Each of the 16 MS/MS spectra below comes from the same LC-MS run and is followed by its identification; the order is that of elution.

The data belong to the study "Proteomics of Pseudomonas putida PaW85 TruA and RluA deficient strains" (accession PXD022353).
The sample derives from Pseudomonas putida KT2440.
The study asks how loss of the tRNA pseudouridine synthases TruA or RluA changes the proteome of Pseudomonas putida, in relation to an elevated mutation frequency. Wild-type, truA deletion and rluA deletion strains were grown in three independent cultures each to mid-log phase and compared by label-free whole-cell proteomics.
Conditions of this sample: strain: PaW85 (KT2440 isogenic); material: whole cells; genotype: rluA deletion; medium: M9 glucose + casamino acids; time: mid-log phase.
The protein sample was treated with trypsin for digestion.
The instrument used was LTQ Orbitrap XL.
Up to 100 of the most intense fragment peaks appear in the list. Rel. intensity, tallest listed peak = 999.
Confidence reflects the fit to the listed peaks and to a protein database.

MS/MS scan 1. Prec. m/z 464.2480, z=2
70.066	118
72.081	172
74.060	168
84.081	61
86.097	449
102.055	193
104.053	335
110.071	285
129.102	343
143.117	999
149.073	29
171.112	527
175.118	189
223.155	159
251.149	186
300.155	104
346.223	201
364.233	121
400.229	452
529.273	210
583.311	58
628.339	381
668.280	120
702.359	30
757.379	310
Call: GLEVEPQR (99%)
Calculated mass: 926.4821 Da
Mass error: -0.8 ppm
Share of listed intensity explained: 66%
Cleavages seen: 5 of 7
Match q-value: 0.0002
Peak identities: 70.066 is immonium P | 72.081 is immonium V | 86.097 is immonium L/I | 102.055 is immonium E | 143.117 is a2+ | 171.112 is b2+ | 175.118 is y1+ | 300.155 is b3+ | 400.229 is y3+ | 529.273 is y4+ | 628.339 is y5+ | 757.379 is y6+

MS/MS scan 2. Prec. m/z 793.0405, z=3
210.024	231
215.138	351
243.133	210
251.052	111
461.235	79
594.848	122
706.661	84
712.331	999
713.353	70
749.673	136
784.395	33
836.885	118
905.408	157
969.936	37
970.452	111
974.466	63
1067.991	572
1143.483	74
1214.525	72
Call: IEPVEHHLAHASSAYHC[Carbamidomethyl]SGFK (90%)
Calculated mass: 2376.1069 Da
Mass error: -3.1 ppm
Share of listed intensity explained: 74%
Cleavages seen: 7 of 20
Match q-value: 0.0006
Peak identities: 215.138 is a2+ | 243.133 is b2+ | 712.331 is y19+++ | 836.885 is y15++ | 905.408 is y16++ | 969.936 is y17++ | 970.452 is b17++ | 1067.991 is y19++ | 1143.483 is y10+ | 1214.525 is y11+

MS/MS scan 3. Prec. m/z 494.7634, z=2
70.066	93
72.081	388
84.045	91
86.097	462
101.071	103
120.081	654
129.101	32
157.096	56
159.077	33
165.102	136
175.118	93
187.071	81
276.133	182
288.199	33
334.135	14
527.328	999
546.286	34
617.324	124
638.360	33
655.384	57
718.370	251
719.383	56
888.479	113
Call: ADFQPAALR (99%)
Calculated mass: 987.5138 Da
Mass error: -1.5 ppm
Share of listed intensity explained: 71%
Cleavages seen: 5 of 8
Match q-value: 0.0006
Peak identities: 70.066 is immonium P | 84.045 is immonium Q-NH3 | 86.097 is immonium L/I | 101.071 is immonium Q | 120.081 is immonium F | 159.077 is a2+ | 175.118 is y1+ | 187.071 is b2+ | 276.133 is internal-FQ | 288.199 is y2+ | 334.135 is b3+ | 527.328 is y5+ | 638.360 is y6-NH3+ | 655.384 is y6+

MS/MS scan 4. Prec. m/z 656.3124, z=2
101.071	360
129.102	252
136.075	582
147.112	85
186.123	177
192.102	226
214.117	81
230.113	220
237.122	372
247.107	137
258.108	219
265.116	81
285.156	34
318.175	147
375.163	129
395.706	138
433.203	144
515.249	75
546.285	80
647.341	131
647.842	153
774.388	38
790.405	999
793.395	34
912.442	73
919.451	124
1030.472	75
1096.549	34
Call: YTQEPFLDNGK (99%)
Calculated mass: 1310.6143 Da
Mass error: -3.1 ppm
Share of listed intensity explained: 85%
Cleavages seen: 7 of 10
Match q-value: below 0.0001
Peak identities: 101.071 is immonium Q | 129.102 is y1-H2O+ | 136.075 is immonium Y | 147.112 is y1+ | 186.123 is y2-H2O+ | 230.113 is internal-TQ | 237.122 is a2+ | 247.107 is b2-H2O+ | 258.108 is internal-QE | 265.116 is b2+ | 318.175 is y3+ | 375.163 is b3-H2O+ | 395.706 is y7++ | 433.203 is y4+ | 515.249 is y9-H2O++ | 546.285 is y5+ | 790.405 is y7+ | 919.451 is y8+ | 1030.472 is y9-NH3+

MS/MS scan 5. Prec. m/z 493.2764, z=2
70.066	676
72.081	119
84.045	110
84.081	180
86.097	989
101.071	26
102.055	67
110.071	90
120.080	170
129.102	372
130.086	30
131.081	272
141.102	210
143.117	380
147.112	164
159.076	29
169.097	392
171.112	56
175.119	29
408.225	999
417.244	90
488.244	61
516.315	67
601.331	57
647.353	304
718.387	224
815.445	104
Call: GIPAMVAGAAK (99%)
Calculated mass: 984.5426 Da
Mass error: -4.4 ppm
Share of listed intensity explained: 85%
Cleavages seen: 6 of 10
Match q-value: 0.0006
Peak identities: 70.066 is immonium P | 72.081 is immonium V | 84.081 is immonium K-NH3 | 86.097 is immonium L/I | 129.102 is y1-H2O+ | 130.086 is y1-NH3+ | 141.102 is internal-PA-CO | 143.117 is a2+ | 147.112 is y1+ | 169.097 is internal-PA | 171.112 is b2+ | 408.225 is y9++ | 417.244 is y5+ | 516.315 is y6+ | 647.353 is y7+ | 718.387 is y8+ | 815.445 is y9+

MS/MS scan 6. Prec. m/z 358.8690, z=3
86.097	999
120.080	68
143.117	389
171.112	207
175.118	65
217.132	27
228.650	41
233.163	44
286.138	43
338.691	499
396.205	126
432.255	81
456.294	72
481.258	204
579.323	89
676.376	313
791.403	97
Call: IGIDPFKER (99%)
Calculated mass: 1073.5869 Da
Mass error: -1.6 ppm
Share of listed intensity explained: 95%
Cleavages seen: 7 of 8
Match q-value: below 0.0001
Peak identities: 86.097 is immonium L/I | 120.080 is immonium F | 143.117 is a2+ | 171.112 is b2+ | 175.118 is y1+ | 286.138 is internal-GID | 338.691 is y5++ | 396.205 is y6++ | 432.255 is y3+ | 481.258 is y8++ | 579.323 is y4+ | 676.376 is y5+ | 791.403 is y6+

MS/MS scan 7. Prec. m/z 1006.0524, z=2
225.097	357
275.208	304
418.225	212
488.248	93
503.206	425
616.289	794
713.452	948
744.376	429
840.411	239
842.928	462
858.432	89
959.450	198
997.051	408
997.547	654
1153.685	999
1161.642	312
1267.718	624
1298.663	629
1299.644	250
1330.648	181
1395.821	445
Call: HSFMIKNPTEIPEVLKK (90%)
Calculated mass: 2010.0972 Da
Mass error: -3.5 ppm
Share of listed intensity explained: 81%
Cleavages seen: 7 of 16
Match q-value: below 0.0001
Peak identities: 225.097 is b2+ | 275.208 is y2+ | 503.206 is b4+ | 616.289 is b5+ | 713.452 is y6+ | 744.376 is b6+ | 840.411 is b7-H2O+ | 858.432 is b7+ | 997.051 is p-H2O++ | 997.547 is p-NH3++ | 1153.685 is y10+ | 1267.718 is y11+ | 1298.663 is b11+ | 1395.821 is y12+

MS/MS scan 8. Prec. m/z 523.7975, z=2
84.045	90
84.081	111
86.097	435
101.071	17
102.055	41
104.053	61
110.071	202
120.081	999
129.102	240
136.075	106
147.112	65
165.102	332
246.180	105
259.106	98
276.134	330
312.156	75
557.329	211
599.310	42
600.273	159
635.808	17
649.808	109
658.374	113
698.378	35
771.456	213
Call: FQLTPVDVK (99%)
Calculated mass: 1045.5808 Da
Mass error: -0.3 ppm
Share of listed intensity explained: 74%
Cleavages seen: 5 of 8
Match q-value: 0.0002
Peak identities: 84.045 is immonium Q-NH3 | 84.081 is immonium K-NH3 | 86.097 is immonium L/I | 101.071 is immonium Q | 120.081 is immonium F | 129.102 is y1-H2O+ | 147.112 is y1+ | 246.180 is y2+ | 259.106 is b2-NH3+ | 276.134 is b2+ | 312.156 is internal-PVD | 557.329 is y5+ | 658.374 is y6+ | 771.456 is y7+

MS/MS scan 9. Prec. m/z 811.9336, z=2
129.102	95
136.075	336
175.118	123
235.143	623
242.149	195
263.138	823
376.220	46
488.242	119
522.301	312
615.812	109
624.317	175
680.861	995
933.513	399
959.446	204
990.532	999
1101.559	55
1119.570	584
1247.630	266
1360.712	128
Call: YVLQEGPAKDLSFR (85%)
Calculated mass: 1621.8464 Da
Mass error: +3.8 ppm
Share of listed intensity explained: 94%
Cleavages seen: 7 of 13
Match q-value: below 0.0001
Peak identities: 136.075 is immonium Y | 175.118 is y1+ | 235.143 is a2+ | 242.149 is internal-LQ | 263.138 is b2+ | 376.220 is b3+ | 522.301 is y4+ | 615.812 is y11-NH3++ | 624.317 is y11++ | 680.861 is y12++ | 933.513 is y8+ | 990.532 is y9+ | 1101.559 is b10+ | 1119.570 is y10+ | 1247.630 is y11+ | 1360.712 is y12+

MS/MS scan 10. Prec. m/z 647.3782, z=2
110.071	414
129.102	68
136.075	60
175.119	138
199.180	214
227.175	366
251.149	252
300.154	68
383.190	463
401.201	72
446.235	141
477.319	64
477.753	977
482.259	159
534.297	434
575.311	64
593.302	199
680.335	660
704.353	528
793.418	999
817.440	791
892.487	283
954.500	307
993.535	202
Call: LLLHLEASLER (99%)
Calculated mass: 1292.7452 Da
Mass error: -2.6 ppm
Share of listed intensity explained: 58%
Cleavages seen: 6 of 10
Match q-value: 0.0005
Peak identities: 110.071 is immonium H | 175.119 is y1+ | 199.180 is a2+ | 227.175 is b2+ | 251.149 is internal-LH | 401.201 is internal-LEAS | 477.319 is b4+ | 477.753 is y8++ | 534.297 is y9++ | 575.311 is y5+ | 704.353 is y6+ | 817.440 is y7+ | 954.500 is y8+

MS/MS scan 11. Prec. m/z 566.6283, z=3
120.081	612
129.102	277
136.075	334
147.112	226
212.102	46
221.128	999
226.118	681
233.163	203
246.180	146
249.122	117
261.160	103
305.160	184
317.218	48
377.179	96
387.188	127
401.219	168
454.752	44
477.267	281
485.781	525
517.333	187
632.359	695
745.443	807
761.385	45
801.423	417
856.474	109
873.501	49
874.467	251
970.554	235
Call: TFQTYSPQIDSLAVK (99%)
Calculated mass: 1696.8672 Da
Mass error: -2.4 ppm
Share of listed intensity explained: 82%
Cleavages seen: 10 of 14
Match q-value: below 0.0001
Peak identities: 120.081 is immonium F | 129.102 is y1-H2O+ | 136.075 is immonium Y | 147.112 is y1+ | 221.128 is a2+ | 226.118 is internal-PQ | 246.180 is y2+ | 249.122 is b2+ | 317.218 is y3+ | 377.179 is b3+ | 387.188 is internal-DSLA | 477.267 is y9-NH3++ | 485.781 is y9++ | 517.333 is y5+ | 632.359 is y6+ | 745.443 is y7+ | 856.474 is y8-NH3+ | 873.501 is y8+ | 970.554 is y9+

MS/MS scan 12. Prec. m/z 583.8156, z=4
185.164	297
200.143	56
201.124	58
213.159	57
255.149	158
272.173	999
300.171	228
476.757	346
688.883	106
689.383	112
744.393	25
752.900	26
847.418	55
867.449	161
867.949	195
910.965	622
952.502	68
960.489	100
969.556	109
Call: WLIVSGGDQTELREVFAQRK (90%)
Calculated mass: 2331.2335 Da
Mass error: -0.1 ppm
Share of listed intensity explained: 77%
Cleavages seen: 5 of 19
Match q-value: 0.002
Peak identities: 185.164 is internal-IV-CO | 213.159 is internal-IV | 272.173 is a2+ | 300.171 is b2+ | 688.883 is y11++ | 689.383 is y11++ isotope | 744.393 is y12-NH3++ | 867.449 is y15++ | 867.949 is y15++ isotope | 910.965 is y16++ | 960.489 is y17++

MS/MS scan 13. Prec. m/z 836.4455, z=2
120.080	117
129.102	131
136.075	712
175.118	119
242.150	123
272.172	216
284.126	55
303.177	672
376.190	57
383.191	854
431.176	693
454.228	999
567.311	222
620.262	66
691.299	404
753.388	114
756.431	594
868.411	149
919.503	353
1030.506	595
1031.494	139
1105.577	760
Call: [Gln->pyro-Glu]-QTVAAIWYPIKDQR (99%)
Calculated mass: 1670.8780 Da
Mass error: -1.0 ppm
Share of listed intensity explained: 68%
Cleavages seen: 7 of 13
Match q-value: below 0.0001
Peak identities: 136.075 is immonium Y | 175.118 is y1+ | 242.150 is internal-VAA | 303.177 is y2+ | 383.191 is b4+ | 454.228 is b5+ | 567.311 is b6+ | 753.388 is b7+ | 756.431 is y6+ | 919.503 is y7+ | 1105.577 is y8+

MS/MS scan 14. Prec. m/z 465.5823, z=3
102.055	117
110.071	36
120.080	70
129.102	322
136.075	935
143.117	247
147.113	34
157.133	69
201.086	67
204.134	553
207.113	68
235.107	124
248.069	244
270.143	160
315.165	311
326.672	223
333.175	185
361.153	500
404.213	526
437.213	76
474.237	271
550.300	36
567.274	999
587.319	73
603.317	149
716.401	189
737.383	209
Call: SC[Carbamidomethyl]LLLAGLYAEGK (99%)
Calculated mass: 1393.7275 Da
Mass error: -1.8 ppm
Share of listed intensity explained: 81%
Cleavages seen: 10 of 12
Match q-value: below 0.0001
Peak identities: 102.055 is immonium E | 129.102 is y1-H2O+ | 136.075 is immonium Y | 147.113 is y1+ | 204.134 is y2+ | 207.113 is internal-YA-CO | 235.107 is internal-YA | 248.069 is b2+ | 315.165 is y3-H2O+ | 333.175 is y3+ | 361.153 is b3+ | 404.213 is y4+ | 474.237 is b4+ | 567.274 is y5+ | 587.319 is b5+ | 737.383 is y7+
Another precursor seems to contribute: AEHVLPAIEAILADNRK, 4+, precursor 465.76. Ions: 201.086 is b2+ | 437.213 is b4+ | 550.300 is b5+ | 603.317 is y5+ | 716.401 is y6+

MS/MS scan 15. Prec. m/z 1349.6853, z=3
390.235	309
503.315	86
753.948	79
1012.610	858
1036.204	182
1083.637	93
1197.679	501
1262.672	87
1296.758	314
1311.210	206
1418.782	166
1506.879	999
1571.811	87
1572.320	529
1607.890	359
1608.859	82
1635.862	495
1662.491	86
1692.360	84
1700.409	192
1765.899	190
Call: LSADDM[Oxidation]QGAC[Carbamidomethyl]FTISSLGHIGGTGFTPIVNAPEVAILGVSK (90%)
Calculated mass: 4046.0129 Da
Mass error: +5.2 ppm
Share of listed intensity explained: 67%
Cleavages seen: 10 of 39
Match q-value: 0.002
Peak identities: 390.235 is y4+ | 503.315 is y5+ | 753.948 is y15++ | 1012.610 is y10+ | 1083.637 is y11+ | 1197.679 is y12+ | 1296.758 is y13+ | 1311.210 is y27++ | 1506.879 is y15+ | 1571.811 is y31++ | 1635.862 is y33++

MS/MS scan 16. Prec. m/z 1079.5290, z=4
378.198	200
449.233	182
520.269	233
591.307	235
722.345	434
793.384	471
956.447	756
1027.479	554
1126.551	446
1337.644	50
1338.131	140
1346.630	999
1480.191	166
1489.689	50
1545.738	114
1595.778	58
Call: NVLDFGLNVQPDKFTFEDTHC[Carbamidomethyl]TIPTSLVVAYAMAAASSGK (90%)
Calculated mass: 4314.0977 Da
Mass error: -2.5 ppm
Share of listed intensity explained: 97%
Cleavages seen: 11 of 39
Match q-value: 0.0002
Peak identities: 378.198 is y4+ | 449.233 is y5+ | 520.269 is y6+ | 591.307 is y7+ | 722.345 is y8+ | 793.384 is y9+ | 956.447 is y10+ | 1027.479 is y11+ | 1126.551 is y12+ | 1338.131 is b23-NH3++ | 1346.630 is b23++ | 1480.191 is b26-H2O++ | 1545.738 is b27++